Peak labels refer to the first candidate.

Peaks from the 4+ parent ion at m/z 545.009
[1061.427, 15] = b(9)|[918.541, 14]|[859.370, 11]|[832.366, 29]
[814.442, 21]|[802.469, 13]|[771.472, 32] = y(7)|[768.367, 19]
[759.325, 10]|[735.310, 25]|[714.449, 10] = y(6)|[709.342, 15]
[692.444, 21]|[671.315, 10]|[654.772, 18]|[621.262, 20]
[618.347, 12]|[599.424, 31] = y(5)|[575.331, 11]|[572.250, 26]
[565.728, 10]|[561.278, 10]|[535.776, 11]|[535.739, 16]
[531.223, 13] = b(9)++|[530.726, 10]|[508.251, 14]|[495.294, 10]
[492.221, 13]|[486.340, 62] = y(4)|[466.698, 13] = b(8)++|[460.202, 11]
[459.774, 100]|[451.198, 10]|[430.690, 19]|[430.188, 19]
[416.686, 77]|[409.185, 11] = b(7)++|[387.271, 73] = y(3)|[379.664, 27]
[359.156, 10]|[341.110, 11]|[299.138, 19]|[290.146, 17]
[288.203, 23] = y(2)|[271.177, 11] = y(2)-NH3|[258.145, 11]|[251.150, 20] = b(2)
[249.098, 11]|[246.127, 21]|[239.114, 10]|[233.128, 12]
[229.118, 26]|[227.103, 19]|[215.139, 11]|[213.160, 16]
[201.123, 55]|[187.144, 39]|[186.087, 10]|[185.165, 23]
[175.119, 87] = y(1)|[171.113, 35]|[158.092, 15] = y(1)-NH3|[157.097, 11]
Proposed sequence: LHAHDENN[+0.9840]EC[+57.0215]GQGDLVVIR (0.80); LHAHDEN[+0.9840]NEC[+57.0215]GQGDLVVIR (0.10)
Too few site-determining ions to place the modification firmly.
From protein: Small ribosomal subunit protein uS17 (rpsQ, B6EPT4)
Residues: 44-62
Protein's organism: Aliivibrio salmonicida

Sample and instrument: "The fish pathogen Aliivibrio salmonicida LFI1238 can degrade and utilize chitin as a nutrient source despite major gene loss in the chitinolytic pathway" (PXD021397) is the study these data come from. The sample was sourced from Aliivibrio salmonicida LFI1238. The study tests whether the fish pathogen Aliivibrio salmonicida LFI1238 can degrade and use chitin despite gene decay in its chitinolytic pathway. Proteomics was done on cultures grown on beta-chitin as the sole carbon source, split into supernatant, cell pellet and substrate-bound fractions, to detect the chitinase and lytic polysaccharide monooxygenases. Proteins were subjected to digestion with trypsin. The instrument in this experiment was Q Exactive; ions were fragmented by HCD.